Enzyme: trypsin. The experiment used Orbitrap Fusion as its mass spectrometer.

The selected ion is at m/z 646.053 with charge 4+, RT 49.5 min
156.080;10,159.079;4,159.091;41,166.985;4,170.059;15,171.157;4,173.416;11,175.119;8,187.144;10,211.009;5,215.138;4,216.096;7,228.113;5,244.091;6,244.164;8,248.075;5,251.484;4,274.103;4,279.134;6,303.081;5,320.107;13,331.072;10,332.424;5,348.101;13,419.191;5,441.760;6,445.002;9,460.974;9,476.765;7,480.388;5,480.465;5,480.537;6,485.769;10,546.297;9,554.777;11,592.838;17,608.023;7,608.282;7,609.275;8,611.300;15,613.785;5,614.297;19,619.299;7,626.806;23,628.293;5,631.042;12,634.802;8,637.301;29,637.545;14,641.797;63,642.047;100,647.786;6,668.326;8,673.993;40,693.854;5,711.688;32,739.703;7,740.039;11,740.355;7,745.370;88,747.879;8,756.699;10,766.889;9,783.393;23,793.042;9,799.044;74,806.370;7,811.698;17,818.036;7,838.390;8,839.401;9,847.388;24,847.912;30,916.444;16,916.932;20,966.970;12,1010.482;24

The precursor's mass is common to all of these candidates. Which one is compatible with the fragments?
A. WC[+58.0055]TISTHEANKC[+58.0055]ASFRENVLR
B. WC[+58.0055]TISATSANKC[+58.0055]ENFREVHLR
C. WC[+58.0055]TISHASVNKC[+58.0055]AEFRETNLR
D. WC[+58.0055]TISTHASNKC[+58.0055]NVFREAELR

A: WC[+58.0055]TISTHEANKC[+58.0055]ASFRENVLR. How many b and y ions does each candidate match? 15 for A, 8 for B, 8 for C and 11 for D.

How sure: firm
What each peak is:
  642.047 prec-NH3(4+)+i
  745.370 y19(3+)
  799.044 y20(3+)
  641.797 prec-NH3(4+)
  159.091 immonium W
  673.993 y17(3+)
  711.688 y18(3+)
  847.912 y14(2+)
  1010.482 y17(2+)
  783.393 y13(2+)
  626.806 y10(2+)
  916.444 y15(2+)
  611.300 y15(3+)
  348.101 b2
  320.107 a2
  966.970 y16(2+)
  187.144 int TI-CO
  546.297 y9(2+)
  839.401 y14-NH3(2+)
  747.879 y12(2+)
  175.119 y1
  216.096 int EN-CO
  244.091 int EN
  215.138 int TI